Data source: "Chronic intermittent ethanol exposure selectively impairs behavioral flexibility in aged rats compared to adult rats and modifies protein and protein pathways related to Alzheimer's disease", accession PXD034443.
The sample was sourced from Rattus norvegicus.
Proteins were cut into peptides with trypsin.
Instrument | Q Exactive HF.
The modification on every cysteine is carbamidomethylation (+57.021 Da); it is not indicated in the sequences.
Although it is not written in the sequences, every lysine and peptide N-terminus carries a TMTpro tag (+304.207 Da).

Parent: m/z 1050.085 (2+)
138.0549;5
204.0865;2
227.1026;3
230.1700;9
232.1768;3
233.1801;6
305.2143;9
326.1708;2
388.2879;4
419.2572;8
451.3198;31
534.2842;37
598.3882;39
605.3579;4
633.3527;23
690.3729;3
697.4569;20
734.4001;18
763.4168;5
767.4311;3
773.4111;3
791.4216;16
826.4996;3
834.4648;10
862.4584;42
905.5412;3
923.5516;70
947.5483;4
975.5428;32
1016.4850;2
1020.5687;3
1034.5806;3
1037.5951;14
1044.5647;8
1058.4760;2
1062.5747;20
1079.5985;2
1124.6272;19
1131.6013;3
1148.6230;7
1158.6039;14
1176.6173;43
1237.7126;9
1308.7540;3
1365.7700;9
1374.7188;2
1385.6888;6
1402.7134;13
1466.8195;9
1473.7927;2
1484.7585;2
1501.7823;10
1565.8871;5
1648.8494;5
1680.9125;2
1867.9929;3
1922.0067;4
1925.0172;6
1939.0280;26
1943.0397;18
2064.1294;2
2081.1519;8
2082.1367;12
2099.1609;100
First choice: NDVTGALSNPEVFK (confident)
Chemical formula: C81[13C]14H153N19[15N]4O29; Intensity explained: 84%; Bonds covered: 13 of 13; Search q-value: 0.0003; Taxon: Rattus norvegicus; Stretches of unproven order: none
Peak labels:
- 227.1026: internal PE
- 305.2143: intact tag
- 326.1708: internal PEV
- 419.2572: b1
- 451.3198: y1
- 534.2842: b2
- 598.3882: y2
- 605.3579: a3
- 633.3527: b3
- 697.4569: y3
- 734.4001: b4
- 773.4111: b5-H2O
- 791.4216: b5
- 826.4996: y4
- 834.4648: a6
- 862.4584: b6
- 905.5412: y5-H2O
- 923.5516: y5
- 947.5483: a7
- 975.5428: b7
- 1020.5687: y6-NH3
- 1034.5806: a8
- 1037.5951: y6
- 1044.5647: b8-H2O
- 1062.5747: b8
- 1124.6272: y7
- 1148.6230: a9
- 1158.6039: b9-H2O
- 1176.6173: b9
- 1237.7126: y8
- 1308.7540: y9
- 1365.7700: y10
- 1374.7188: a11
- 1385.6888: b11-NH3
- 1402.7134: b11
- 1466.8195: y11
- 1473.7927: a12
- 1484.7585: b12-NH3
- 1501.7823: b12
- 1565.8871: y12
- 1648.8494: b13
- 1680.9125: y13
- 2099.1609: prec